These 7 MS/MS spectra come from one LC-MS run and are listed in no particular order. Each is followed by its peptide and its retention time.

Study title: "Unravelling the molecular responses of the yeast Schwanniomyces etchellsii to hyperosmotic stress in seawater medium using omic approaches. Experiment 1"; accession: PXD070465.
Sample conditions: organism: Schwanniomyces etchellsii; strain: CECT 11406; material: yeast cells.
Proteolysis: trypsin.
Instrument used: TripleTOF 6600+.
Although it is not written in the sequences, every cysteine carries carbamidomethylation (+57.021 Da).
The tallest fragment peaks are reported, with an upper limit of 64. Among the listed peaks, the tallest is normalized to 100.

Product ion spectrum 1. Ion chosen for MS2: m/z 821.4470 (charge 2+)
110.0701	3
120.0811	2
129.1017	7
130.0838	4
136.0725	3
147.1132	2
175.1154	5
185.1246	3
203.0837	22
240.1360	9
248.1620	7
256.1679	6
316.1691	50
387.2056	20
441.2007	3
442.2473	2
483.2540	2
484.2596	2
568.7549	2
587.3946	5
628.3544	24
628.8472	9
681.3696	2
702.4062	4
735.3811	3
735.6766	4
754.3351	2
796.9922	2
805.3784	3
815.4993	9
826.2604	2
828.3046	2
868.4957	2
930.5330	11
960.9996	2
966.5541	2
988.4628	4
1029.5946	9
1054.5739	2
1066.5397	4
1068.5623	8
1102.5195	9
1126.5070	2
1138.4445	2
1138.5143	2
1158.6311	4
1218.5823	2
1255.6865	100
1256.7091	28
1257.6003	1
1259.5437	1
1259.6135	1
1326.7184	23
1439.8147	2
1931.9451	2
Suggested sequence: MALAPEVDLDSLIVR
Confidence in the match: 0.99
Other candidates: -
Explained peaks: {"1255.6865": "y11", "316.1691": "b3", "628.3544": "y11^2", "1326.7184": "y12", "203.0837": "b2", "387.2056": "b4", "930.5330": "y8", "815.4993": "y7", "1029.5946": "y9", "256.1679": "int(ALA)", "587.3946": "y5", "702.4062": "y6", "1158.6311": "y10", "441.2007": "int(PEVD)", "484.2596": "b5", "1439.8147": "y13"}
Eluted at 35.0 min

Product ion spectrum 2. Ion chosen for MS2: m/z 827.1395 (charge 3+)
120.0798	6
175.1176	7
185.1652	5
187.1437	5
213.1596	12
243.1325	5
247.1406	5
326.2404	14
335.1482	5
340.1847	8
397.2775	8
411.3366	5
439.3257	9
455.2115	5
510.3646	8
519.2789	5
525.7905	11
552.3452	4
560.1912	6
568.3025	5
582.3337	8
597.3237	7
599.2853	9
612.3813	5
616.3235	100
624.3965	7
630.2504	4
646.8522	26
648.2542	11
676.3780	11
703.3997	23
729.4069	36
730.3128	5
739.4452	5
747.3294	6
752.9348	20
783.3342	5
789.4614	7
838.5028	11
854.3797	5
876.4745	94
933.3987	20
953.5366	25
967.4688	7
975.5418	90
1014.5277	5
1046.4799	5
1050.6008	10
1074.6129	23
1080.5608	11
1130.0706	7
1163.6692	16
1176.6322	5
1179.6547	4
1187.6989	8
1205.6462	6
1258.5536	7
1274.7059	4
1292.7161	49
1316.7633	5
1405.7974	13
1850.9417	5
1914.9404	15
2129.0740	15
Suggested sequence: LVLIANDVDPIELVVFLPALCR
Confidence in the match: 0.99
Other candidates: -
Explained peaks: {"616.3235": "y5", "876.4745": "y7", "975.5418": "y8", "1292.7161": "b12", "729.4069": "y6", "953.5366": "b9", "1074.6129": "y9", "1163.6692": "b11", "326.2404": "b3", "1405.7974": "b13", "213.1596": "b2", "838.5028": "b8", "1050.6008": "b10", "439.3257": "b4", "599.2853": "y5-NH3", "510.3646": "b5", "340.1847": "int(PIE)", "1187.6989": "y10", "397.2775": "int(VLIA)", "624.3965": "b6", "175.1176": "y1", "120.0798": "imm(F)", "739.4452": "b7", "1316.7633": "y11", "243.1325": "int(IE)", "335.1482": "y2", "519.2789": "y4", "455.2115": "int(DPIE)", "185.1652": "a2", "1274.7059": "b12-H2O"}
Eluted at 48.1 min

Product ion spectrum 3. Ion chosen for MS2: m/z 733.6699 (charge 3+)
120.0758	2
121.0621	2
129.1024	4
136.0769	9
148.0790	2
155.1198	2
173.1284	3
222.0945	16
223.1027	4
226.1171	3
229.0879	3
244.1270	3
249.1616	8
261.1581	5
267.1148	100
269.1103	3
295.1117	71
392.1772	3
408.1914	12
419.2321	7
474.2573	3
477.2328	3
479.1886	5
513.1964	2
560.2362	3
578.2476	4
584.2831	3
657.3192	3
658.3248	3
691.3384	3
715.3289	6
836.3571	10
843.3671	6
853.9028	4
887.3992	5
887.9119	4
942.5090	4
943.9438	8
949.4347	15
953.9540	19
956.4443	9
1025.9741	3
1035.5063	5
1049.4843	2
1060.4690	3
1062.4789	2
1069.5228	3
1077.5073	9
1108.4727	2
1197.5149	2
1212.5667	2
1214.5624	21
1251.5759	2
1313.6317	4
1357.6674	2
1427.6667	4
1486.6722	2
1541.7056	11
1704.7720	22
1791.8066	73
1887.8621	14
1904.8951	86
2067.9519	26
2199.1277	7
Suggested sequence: MYISYNNVHQLCQESANK
Confidence in the match: 0.99
Other candidates: -
Explained peaks: {"267.1148": "a2", "1904.8951": "y16", "1791.8066": "y15", "295.1117": "b2", "2067.9519": "y17", "1704.7720": "y14", "1214.5624": "y10", "949.4347": "y8", "1887.8621": "y16-NH3", "408.1914": "b3", "1541.7056": "y13", "836.3571": "y7", "1077.5073": "y9", "136.0769": "imm(Y)", "943.9438": "y16-H2O^2", "419.2321": "y4", "261.1581": "y2", "887.3992": "y15-H2O^2", "479.1886": "int(SYNN)", "129.1024": "y1-H2O", "887.9119": "y15-NH3^2", "1313.6317": "y11", "1427.6667": "y12", "244.1270": "y2-NH3", "657.3192": "y11^2", "658.3248": "y6-H2O", "1025.9741": "y17-NH3^2", "1060.4690": "y9-NH3", "1197.5149": "y10-NH3"}
Eluted at 18.7 min

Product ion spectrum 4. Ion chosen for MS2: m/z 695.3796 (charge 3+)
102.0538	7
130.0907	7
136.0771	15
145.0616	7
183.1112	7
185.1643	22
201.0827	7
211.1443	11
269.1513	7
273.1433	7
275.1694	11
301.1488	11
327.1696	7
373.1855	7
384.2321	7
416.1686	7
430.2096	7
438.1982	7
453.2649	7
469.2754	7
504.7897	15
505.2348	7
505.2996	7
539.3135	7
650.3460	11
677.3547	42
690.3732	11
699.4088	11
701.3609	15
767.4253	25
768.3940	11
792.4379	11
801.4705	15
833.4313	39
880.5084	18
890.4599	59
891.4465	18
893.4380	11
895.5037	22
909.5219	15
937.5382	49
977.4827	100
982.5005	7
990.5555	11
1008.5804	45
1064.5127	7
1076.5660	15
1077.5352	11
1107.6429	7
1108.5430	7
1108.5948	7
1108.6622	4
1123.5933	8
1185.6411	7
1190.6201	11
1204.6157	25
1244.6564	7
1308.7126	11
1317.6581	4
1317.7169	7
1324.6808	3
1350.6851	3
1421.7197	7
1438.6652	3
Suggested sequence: LVGPTAEVIGAVSGGVDSTVGAK
Confidence in the match: 0.99
Other candidates: -
Explained peaks: {"977.4827": "y11", "890.4599": "y10", "937.5382": "b10", "1008.5804": "b11", "677.3547": "y7", "833.4313": "y9", "767.4253": "b8", "1204.6157": "y14", "185.1643": "a2", "880.5084": "b9", "1076.5660": "y12", "275.1694": "y3", "301.1488": "int(VSGG)", "650.3460": "b7-H2O", "990.5555": "b11-H2O", "1308.7126": "b15", "539.3135": "b6", "102.0538": "imm(E)", "145.0616": "int(SG)", "1107.6429": "b12", "1317.7169": "y15"}
Eluted at 30.6 min

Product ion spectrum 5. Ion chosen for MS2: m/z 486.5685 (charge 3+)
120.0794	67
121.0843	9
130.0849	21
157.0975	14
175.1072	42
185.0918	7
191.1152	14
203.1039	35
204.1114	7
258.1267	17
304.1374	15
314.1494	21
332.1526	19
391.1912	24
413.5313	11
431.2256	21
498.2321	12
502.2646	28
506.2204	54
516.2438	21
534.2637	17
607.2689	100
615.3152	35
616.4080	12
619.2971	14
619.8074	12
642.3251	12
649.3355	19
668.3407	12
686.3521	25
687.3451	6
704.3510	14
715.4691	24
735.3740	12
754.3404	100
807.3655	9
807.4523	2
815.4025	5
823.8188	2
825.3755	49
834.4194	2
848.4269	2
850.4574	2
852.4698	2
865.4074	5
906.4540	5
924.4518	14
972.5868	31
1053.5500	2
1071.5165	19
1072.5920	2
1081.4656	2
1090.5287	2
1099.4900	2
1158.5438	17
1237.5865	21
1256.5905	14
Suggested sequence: TTPSFVAFTDSER
Confidence in the match: 0.99
Other candidates: -
Explained peaks: {"607.2689": "y5", "754.3404": "y6", "120.0794": "imm(F)", "506.2204": "y4", "825.3755": "y7", "175.1072": "a2", "203.1039": "b2", "615.3152": "b6-H2O", "502.2646": "int(PSFVA)", "686.3521": "b7-H2O", "391.1912": "y3", "1237.5865": "y11-H2O", "516.2438": "b5-H2O", "649.3355": "int(PSFVAF)", "1071.5165": "y9", "1158.5438": "y10", "534.2637": "b5", "304.1374": "y5^2", "704.3510": "b7", "924.4518": "y8", "619.2971": "y11-H2O^2", "121.0843": "imm(F) 13C", "807.3655": "y7-H2O", "185.0918": "b2-H2O"}
Eluted at 23.1 min

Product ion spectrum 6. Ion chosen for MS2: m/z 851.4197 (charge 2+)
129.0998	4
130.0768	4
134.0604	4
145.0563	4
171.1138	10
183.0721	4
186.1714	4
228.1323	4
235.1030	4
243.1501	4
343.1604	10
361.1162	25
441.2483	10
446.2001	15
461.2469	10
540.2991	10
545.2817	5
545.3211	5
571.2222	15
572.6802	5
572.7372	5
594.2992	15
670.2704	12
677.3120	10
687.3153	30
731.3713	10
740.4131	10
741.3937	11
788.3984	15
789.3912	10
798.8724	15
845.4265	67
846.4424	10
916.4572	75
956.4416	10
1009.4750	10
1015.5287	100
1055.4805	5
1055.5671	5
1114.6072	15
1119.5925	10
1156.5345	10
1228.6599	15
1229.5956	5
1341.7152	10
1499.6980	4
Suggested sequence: MDNLNVVAGGAAQNTAR
Confidence in the match: 0.99
Other candidates: -
Explained peaks: {"1015.5287": "y11", "916.4572": "y10", "845.4265": "y9", "687.3153": "b6", "361.1162": "b3", "1228.6599": "y13", "571.2222": "b5-NH3", "788.3984": "y8", "1114.6072": "y12", "171.1138": "int(VA)", "343.1604": "int(DNL)", "441.2483": "int(NLNV)", "461.2469": "y4", "731.3713": "y7", "1341.7152": "y14", "228.1323": "int(NL)"}
Eluted at 15.8 min

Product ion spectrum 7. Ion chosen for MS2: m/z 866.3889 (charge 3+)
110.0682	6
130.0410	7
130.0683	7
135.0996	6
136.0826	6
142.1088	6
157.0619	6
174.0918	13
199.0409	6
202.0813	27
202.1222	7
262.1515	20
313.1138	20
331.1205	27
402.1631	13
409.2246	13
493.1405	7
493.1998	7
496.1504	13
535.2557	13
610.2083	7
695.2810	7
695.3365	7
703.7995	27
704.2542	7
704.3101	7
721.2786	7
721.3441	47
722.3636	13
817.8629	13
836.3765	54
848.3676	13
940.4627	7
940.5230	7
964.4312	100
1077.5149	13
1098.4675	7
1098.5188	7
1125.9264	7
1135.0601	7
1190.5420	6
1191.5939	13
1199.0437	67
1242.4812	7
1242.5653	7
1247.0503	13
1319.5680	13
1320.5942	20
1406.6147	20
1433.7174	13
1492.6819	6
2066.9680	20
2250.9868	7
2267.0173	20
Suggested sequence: NSEAEYFHWLENIQDWCISR
Confidence in the match: 0.99
Other candidates: -
Explained peaks: {"964.4312": "y7", "836.3765": "y6", "721.3441": "y5", "202.0813": "b2", "331.1205": "b3", "703.7995": "b11^2", "262.1515": "y2", "313.1138": "b3-H2O", "1320.5942": "y10", "1406.6147": "b11", "2066.9680": "y15", "2267.0173": "y17", "402.1631": "b4", "535.2557": "y4", "1077.5149": "y8", "695.2810": "b11-NH3^2", "704.3101": "y5-NH3", "1098.5188": "y16^2"}
Eluted at 36.9 min